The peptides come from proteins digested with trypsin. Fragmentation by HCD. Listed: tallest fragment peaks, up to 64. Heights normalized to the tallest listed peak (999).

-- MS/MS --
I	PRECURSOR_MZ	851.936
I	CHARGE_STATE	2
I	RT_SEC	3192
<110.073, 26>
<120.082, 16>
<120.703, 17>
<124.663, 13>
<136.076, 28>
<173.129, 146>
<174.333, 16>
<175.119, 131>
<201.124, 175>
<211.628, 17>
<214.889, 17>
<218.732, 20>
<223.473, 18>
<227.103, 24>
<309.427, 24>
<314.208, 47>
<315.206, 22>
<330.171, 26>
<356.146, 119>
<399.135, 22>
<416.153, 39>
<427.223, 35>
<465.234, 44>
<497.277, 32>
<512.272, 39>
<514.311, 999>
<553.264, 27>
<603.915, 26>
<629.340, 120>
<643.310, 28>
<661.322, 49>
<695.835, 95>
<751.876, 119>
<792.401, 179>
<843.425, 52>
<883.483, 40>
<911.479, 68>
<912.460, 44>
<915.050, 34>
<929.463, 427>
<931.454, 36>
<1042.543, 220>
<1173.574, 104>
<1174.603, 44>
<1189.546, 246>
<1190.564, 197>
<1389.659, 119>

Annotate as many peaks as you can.
514.311: y4 | 929.463: y7 | 1042.543: y8 | 792.401: y6 | 201.124: b2 | 173.129: a2 | 175.119: y1 | 629.340: y5 | 1389.659: y11 | 751.876: y12++ | 1173.574: y9 | 843.425: prec-NH3++ | 661.322: b6 | 314.208: b3 | 465.234: y7++ | 512.272: b5-H2O | 643.310: b6-H2O | 136.076: immonium Y | 110.073: immonium H

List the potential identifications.
SLLSQ(deam)MLHYDPNKR (prob. 99%)

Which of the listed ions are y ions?
y1, y4, y5, y6, y7, y8, y9, y11 and y12.

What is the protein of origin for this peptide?
Cyclin-dependent kinase 2 (CDK2, P24941), residues 261 to 274.

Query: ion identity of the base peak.
For m/z 514.311, the assignment is y4: the last 4 residues (PNKR), charge 1+.

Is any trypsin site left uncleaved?
Uncut after K13; total 1.